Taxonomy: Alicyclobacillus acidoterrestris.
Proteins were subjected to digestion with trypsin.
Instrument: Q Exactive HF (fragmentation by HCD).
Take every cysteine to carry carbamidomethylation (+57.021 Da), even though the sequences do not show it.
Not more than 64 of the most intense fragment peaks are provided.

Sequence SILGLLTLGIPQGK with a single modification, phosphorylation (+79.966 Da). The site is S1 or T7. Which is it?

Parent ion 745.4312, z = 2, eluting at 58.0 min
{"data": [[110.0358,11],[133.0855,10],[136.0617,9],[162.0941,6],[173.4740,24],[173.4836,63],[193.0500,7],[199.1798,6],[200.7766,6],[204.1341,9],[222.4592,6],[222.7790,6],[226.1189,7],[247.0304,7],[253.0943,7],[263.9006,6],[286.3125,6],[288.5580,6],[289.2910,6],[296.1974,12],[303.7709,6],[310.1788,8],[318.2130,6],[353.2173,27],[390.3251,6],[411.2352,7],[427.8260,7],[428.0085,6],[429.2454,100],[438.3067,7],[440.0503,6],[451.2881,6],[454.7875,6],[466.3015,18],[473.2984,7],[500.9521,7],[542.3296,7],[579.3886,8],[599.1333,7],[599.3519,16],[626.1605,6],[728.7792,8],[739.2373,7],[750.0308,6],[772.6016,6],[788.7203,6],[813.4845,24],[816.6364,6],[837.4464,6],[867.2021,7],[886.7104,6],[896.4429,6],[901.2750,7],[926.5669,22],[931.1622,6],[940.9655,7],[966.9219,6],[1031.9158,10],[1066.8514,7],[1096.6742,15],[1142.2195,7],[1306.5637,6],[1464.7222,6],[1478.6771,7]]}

The modification sits at S1, so the peptide is S(ph)ILGLLTLGIPQGK. The site that agrees with y8 at 813.4845, y9 at 926.5669 and y11 at 1096.6742 is S1 and not T7.

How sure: 90%
Fragment assignments: 204.1341 -> y2; 253.0943 -> a2; 296.1974 -> b3-H3PO4; 353.2173 -> b4-H3PO4; 411.2352 -> y4-H2O; 429.2454 -> y4; 466.3015 -> b5-H3PO4; 542.3296 -> y5; 579.3886 -> b6-H3PO4; 599.3519 -> y6; 813.4845 -> y8; 926.5669 -> y9; 1096.6742 -> y11